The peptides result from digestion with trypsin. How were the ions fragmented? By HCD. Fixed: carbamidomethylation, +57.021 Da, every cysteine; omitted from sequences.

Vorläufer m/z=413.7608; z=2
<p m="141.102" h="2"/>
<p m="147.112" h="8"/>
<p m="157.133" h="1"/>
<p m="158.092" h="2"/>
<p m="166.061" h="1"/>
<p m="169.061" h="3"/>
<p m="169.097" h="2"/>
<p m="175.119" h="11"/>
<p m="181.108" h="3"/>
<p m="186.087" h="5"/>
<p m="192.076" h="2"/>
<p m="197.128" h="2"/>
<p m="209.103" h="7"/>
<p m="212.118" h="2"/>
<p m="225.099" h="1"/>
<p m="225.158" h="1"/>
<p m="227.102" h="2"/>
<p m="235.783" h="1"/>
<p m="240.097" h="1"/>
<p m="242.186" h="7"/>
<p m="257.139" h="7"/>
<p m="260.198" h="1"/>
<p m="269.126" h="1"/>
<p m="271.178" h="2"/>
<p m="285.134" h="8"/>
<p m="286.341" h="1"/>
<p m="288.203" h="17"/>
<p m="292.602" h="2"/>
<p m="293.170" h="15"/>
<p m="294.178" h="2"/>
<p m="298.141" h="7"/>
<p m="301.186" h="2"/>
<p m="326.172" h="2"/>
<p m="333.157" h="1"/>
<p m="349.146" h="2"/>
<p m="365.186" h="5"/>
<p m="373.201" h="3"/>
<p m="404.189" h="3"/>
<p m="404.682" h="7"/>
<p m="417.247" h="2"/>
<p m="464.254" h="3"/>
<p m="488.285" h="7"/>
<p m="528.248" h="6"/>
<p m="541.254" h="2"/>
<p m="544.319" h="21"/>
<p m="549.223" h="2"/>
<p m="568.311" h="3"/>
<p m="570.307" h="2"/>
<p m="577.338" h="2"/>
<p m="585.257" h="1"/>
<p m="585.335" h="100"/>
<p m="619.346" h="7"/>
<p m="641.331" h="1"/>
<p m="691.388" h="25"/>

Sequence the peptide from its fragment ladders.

The precursor's neutral mass is 825.507 Da, given m/z 413.7608 and charge 2+.

In the y series, reading runs from the C-terminus and begins at water plus a proton (19.018):
y1 175.119: +156.101 = R
y2 288.203: +113.084 = L/I
y3 417.247: +129.044 = E
y4 488.285: +71.038 = A
y5 585.335: +97.050 = P
Subtracting the last y ion from MH+: 241.18 = tentatively K + L/I, order unknown

What the steps support is (241.18 Da)PAELR; they leave the rest open. Each L may be isoleucine.

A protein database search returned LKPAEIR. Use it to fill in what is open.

Gap 241.18 -> LK (241.179)
The whole peptide comes to 825.507 Da, against 825.507 measured.

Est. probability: 99%
Marked peaks: int(PA-CO) (141.102); y1-NH3 (158.092); int(PA) (169.097); y1 (175.119); b4-NH3++ (197.128); b2-NH3 (225.158); b2 (242.186); y2-NH3 (271.178); y2 (288.203); y5++ (293.170); int(PAE) (298.141); y3 (417.247); y4 (488.285); y5-NH3 (568.311); y5 (585.335)